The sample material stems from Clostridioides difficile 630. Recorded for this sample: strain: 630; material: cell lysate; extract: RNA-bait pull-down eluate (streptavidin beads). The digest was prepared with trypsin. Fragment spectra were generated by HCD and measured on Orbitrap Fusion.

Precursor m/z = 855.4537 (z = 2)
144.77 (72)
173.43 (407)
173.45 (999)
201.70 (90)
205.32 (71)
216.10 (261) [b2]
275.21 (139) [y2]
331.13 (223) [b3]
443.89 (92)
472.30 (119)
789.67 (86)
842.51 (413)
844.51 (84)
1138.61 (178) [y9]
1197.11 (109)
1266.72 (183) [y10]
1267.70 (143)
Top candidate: NTDIKEEYLSEIKK (0.90)
Elemental formula: C75H124N18O27
Monoisotopic mass: 1708.8883 Da
Error: +2.6 ppm
Explained intensity: 27%
Organism: Clostridioides difficile
Order not shown by the fragments: N1-T2, E6-I12